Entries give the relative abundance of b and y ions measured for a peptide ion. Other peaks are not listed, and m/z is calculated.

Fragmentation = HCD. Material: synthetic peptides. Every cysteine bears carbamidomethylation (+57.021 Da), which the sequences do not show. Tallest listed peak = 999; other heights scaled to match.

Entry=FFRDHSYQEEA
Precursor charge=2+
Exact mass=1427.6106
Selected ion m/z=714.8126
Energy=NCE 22
1210.528, 38 b9
1134.481, 19 y9
1081.485, 107 b8
978.380, 16 y8
953.426, 145 b7
863.353, 17 y7
790.363, 66 b6
726.294, 27 y6
703.331, 123 b5
670.289, 999 b10 2+
639.262, 41 y5
605.767, 410 b9 2+
566.272, 27 b4
541.246, 152 b8 2+
476.199, 72 y4
451.245, 28 b3
348.140, 47 y3
219.098, 25 y2

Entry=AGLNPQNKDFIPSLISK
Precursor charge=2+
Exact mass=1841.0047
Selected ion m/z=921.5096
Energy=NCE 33
1495.790, 50 b14
1486.826, 181 y13
1382.706, 45 b13
1261.715, 109 y11
1198.621, 417 b11
1147.672, 113 y10
1085.537, 265 b10
1019.577, 200 y9
938.469, 106 b9
904.550, 107 y8
823.442, 45 b8
800.938, 60 y14 2+
757.482, 89 y7
743.917, 409 y13 2+
695.347, 67 b7
644.398, 999 y6
581.304, 59 b6
547.345, 80 y5
543.272, 77 b10 2+
460.313, 103 y4
453.246, 63 b5
356.193, 156 b4
347.229, 272 y3
242.150, 146 b3
234.145, 572 y2
147.113, 178 y1
129.066, 16 b2

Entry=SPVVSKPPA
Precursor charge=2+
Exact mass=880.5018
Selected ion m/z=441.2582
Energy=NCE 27
794.477, 7 y8
697.424, 242 y7
695.409, 15 b7
598.356, 466 y6
499.287, 324 y5
470.261, 17 b5
412.255, 82 y4
397.742, 440 y8 2+
396.734, 15 b8 2+
383.229, 91 b4
349.216, 26 y7 2+
348.208, 10 b7 2+
299.682, 3 y6 2+
284.160, 999 y3
187.108, 49 y2
185.092, 256 b2

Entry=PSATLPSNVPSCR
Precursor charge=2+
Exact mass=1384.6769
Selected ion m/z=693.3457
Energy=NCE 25
1288.631, 24 y12
1201.599, 35 y11
1130.562, 48 y10
1029.515, 81 y9
916.431, 999 y8
867.457, 91 b9
618.303, 40 y5
519.234, 171 y4
515.261, 43 y9 2+
470.261, 212 b5
458.719, 52 y8 2+
357.177, 130 b4
256.129, 80 b3
185.092, 53 b2
175.119, 27 y1

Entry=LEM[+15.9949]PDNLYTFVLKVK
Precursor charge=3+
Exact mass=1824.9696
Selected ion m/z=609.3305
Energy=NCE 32
997.608, 518 y8
834.545, 851 y7
829.376, 231 b7
792.429, 364 y13 2+
733.497, 420 y6
718.911, 999 y12 2+
716.292, 416 b6
586.429, 292 y5
487.360, 495 y4
390.169, 357 b3
374.276, 257 y3
246.181, 272 y2
243.134, 663 b2
147.113, 639 y1

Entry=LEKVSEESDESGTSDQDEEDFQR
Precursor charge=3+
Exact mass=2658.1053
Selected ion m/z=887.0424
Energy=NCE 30
1426.572, 193 y12
1268.503, 632 y10
1181.471, 565 y9
1146.516, 142 b10
1066.444, 470 y8
1017.474, 364 b9
938.385, 999 y7
823.358, 656 y6
815.415, 150 b7
694.315, 764 y5
686.372, 185 b6
565.273, 508 y4
557.329, 130 b5
470.297, 355 b4
450.246, 639 y3
303.178, 246 y2
243.134, 167 b2
175.119, 334 y1

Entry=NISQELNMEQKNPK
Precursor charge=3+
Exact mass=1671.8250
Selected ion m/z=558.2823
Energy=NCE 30
1230.615, 59 y10
1101.572, 67 y9
988.488, 130 y8
874.445, 70 y7
779.898, 23 y13 2+
743.405, 72 y6
723.356, 999 y12 2+
715.341, 52 b12 2+
679.840, 77 y11 2+
615.811, 116 y10 2+
614.362, 53 y5
572.267, 17 b5
551.290, 74 y9 2+
494.748, 33 y8 2+
486.303, 31 y4
437.726, 14 y7 2+
372.206, 4 y6 2+
358.208, 70 y3
315.166, 12 b3
244.166, 156 y2
228.134, 165 b2
147.113, 34 y1

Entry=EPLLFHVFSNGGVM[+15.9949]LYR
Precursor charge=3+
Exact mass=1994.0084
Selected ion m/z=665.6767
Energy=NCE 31
1159.556, 150 y10
1012.488, 149 y9
925.456, 122 y8
828.422, 88 y14 2+
811.413, 357 y7
772.882, 73 b14 2+
771.880, 77 y13 2+
754.392, 269 y6
698.346, 158 y12 2+
697.370, 156 y5
598.302, 999 y4
451.266, 542 y3
349.189, 94 y5 2+
338.182, 299 y2
299.655, 107 y4 2+
175.119, 270 y1

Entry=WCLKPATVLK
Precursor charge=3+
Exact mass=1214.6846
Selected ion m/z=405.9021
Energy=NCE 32
869.582, 17 y8
857.434, 28 b7
756.498, 167 y7
628.403, 999 y6
531.350, 218 y5
515.310, 229 y9 2+
460.313, 207 y4
460.201, 37 b3
378.753, 49 y7 2+
359.265, 93 y3
347.117, 155 b2
314.705, 270 y6 2+
260.197, 485 y2
147.113, 762 y1

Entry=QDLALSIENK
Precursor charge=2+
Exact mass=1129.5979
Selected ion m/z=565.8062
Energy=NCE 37
1002.547, 79 y9
984.500, 15 b9
887.520, 197 y8
774.436, 484 y7
703.398, 623 y6
628.330, 17 b6
590.314, 938 y5
541.298, 11 b5
503.282, 279 y4
428.214, 77 b4
390.198, 479 y3
357.177, 378 b3
261.156, 999 y2
244.093, 699 b2
147.113, 241 y1

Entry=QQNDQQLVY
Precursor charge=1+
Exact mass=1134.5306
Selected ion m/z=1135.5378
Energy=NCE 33
954.464, 72 b8
855.396, 130 b7
742.311, 189 b6
614.253, 491 b5
486.194, 999 b4
371.167, 112 b3
257.124, 518 b2

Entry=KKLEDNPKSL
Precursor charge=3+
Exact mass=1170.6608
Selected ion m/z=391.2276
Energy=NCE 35
728.394, 52 b6
614.351, 74 b5
499.324, 86 b4
444.282, 426 y4
347.229, 164 y3
222.644, 126 y4 2+
219.134, 127 y2
132.102, 200 y1
129.102, 999 b2 2+

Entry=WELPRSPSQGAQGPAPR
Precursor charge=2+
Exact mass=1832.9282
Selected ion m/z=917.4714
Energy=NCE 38
1562.771, 41 b15
1394.681, 131 b13
1337.660, 116 b12
1209.601, 67 b11
1152.576, 478 y12
1081.542, 59 b9
1065.544, 651 y11
968.491, 121 y10
881.459, 64 y9
769.399, 53 b6
759.910, 999 y15 2+
753.400, 191 y8
703.368, 423 y14 2+
682.367, 172 b5
497.283, 166 y5
440.262, 149 y4
429.213, 57 b3
316.129, 737 b2
272.172, 234 y2
175.119, 229 y1

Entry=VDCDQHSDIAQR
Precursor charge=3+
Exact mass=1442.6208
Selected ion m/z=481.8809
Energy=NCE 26
826.417, 57 y7
689.358, 114 y6
672.784, 999 y11 2+
615.270, 609 y10 2+
535.255, 82 y9 2+
487.299, 67 y4
477.741, 36 y8 2+
413.712, 57 y7 2+
374.215, 56 y3
215.103, 98 b2
175.119, 37 y1